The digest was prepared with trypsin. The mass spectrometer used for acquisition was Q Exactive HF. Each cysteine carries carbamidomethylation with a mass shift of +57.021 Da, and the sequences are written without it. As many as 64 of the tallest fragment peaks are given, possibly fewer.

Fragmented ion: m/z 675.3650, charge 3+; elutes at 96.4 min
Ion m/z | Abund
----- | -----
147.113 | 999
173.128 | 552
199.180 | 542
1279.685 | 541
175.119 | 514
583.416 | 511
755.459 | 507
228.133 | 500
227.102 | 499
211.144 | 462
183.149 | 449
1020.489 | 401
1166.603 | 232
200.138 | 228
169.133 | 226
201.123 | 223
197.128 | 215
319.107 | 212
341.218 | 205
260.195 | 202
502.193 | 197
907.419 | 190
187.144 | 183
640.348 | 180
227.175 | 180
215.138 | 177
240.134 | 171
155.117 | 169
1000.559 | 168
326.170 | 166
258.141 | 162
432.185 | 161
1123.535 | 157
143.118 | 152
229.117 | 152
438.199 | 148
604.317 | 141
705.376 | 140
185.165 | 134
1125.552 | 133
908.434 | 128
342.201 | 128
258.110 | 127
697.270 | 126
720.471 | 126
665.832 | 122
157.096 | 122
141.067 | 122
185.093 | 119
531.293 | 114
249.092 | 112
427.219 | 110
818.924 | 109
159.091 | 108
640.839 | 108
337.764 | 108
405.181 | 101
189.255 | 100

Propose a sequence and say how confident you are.
LSGM[+15.9949]NLIIDDTDHPLIIK (99%)

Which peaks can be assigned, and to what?
147.113  y1+ +K
260.195  y2+ +I
187.144  y3++ +I
583.416  y5+ +PL
720.471  y6+ +H
1166.603  y10+
1279.685  y11+ +I
640.348  y11++
201.123  b2+ +LS
258.141  b3+ +G
405.181  b4+ +M[+15.9949]
240.134  b3-H2O+
502.193  b5-NH3+
173.128  a2+
319.107  internal-GM[+15.9949]N
341.218  internal-NLI
342.201  internal-IID
432.185  internal-GM[+15.9949]NL
640.839  y11++ iso1

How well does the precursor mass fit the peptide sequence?
Taking 675.3626 as the calculated m/z, the error equals +3.5 ppm.

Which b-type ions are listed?
b2, b3 and b4.

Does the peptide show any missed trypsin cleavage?
The peptide contains none.